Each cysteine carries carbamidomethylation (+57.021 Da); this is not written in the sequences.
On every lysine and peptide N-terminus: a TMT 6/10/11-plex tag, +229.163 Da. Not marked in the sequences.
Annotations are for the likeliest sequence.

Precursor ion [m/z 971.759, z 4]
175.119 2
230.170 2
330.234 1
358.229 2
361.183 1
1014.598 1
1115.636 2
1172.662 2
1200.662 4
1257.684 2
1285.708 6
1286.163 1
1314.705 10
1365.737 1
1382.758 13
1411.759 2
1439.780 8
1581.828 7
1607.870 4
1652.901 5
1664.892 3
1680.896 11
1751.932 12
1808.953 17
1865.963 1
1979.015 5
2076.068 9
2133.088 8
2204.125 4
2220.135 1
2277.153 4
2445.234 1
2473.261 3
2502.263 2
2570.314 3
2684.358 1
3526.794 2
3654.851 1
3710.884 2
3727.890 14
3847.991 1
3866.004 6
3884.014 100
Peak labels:
175.119	y1+ +R
361.183	y3+ +GE
1115.636	y8+
1172.662	y9+ +G
1285.708	y10+ +P(+15.99)
1382.758	y11+ +P
1439.780	y12+ +G
1607.870	y14+ +PA
1664.892	y15+ +G
1865.963	y18+ +GGS
1979.015	y19+ +P(+15.99)
2204.125	y22+ +AGP
2473.261	y25+ +P(+15.99)GV
2570.314	y26+ +P
2684.358	y28+ +GG
3526.794	y34+
358.229	b2+ +GA
1014.598	b6+
1200.662	b8+ +GE
1257.684	b9+ +G
1314.705	b10+ +G
1411.759	b11+ +P
1581.828	b13+ +P(+15.99)G
1680.896	b14+ +V
1751.932	b15+ +A
1808.953	b16+ +G
2076.068	b19+ +PP(+15.99)G
2133.088	b20+ +G
2220.135	b21+ +S
2277.153	b22+ +G
2445.234	b24+ +PA
2502.263	b25+ +G
1365.737	y11-NH3+
330.234	a2+
1652.901	a14+
3884.014	precursor+
230.170	whole tag
Best hit: GAP(+15.99)GEKGEGGPP(+15.99)GVAGPP(+15.99)GGSGPAGPP(+15.99)GP(+15.99)QGVKGER (70%) / other (30%)

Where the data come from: Sampled organism(s): Homo sapiens. Experimental condition: material: esophageal biopsy; multiplexed: Barrett's esophagus, paired adjacent normal and non-Barrett's control biopsies. Enzyme: trypsin. Instrument | Q Exactive HF-X. The software merged each recognised isotope cluster into one peak at charge 1.